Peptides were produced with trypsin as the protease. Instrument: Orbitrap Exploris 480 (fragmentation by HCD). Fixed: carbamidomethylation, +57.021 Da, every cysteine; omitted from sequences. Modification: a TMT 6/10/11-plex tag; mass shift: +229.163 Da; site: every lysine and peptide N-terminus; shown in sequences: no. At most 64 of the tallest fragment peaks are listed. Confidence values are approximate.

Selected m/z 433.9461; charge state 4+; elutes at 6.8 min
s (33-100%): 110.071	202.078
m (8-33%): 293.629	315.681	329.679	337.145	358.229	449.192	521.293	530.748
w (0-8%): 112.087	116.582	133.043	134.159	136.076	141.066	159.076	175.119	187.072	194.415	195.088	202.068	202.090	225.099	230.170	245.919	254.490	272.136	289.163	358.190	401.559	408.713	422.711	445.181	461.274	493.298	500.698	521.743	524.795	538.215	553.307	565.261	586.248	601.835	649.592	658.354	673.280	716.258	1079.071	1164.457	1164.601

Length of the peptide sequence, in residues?
It contains 12 residues.

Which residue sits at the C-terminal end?
R, arginine.

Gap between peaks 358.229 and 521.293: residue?
The match is tyrosine (Y): gap 163.064, residue mass 163.063.

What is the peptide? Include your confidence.
#1 QYHGETDSHCNR | 99%

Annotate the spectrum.
H immonium 110.071 | R-NH3 immonium 112.087 | C(cam) immonium 133.043 | Y immonium 136.076 | int(GE-CO) 159.076 | y1 175.119 | int(GE) 187.072 | int(HG) 195.088 | y3++ 225.099 | cleaved tag 230.170 | y2-NH3 272.136 | y2 289.163 | y4++ 293.629 | b3++ 329.679 | y5++ 337.145 | b4++ 358.190 | b1 358.229 | b5++ 422.711 | y7++ 445.181 | y3 449.192 | a2 493.298 | y8-H2O++ 500.698 | b2 521.293 | b7-H2O++ 521.743 | b7++ 530.748 | y9++ 538.215 | b8-H2O++ 565.261 | y4 586.248 | b3 658.354 | y5 673.280

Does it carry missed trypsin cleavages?
None present.

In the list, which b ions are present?
b1, b2, b3, b4, b5 and b7.

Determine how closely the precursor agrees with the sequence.
The calculated value is m/z 433.9469, and the resulting error is -1.9 ppm.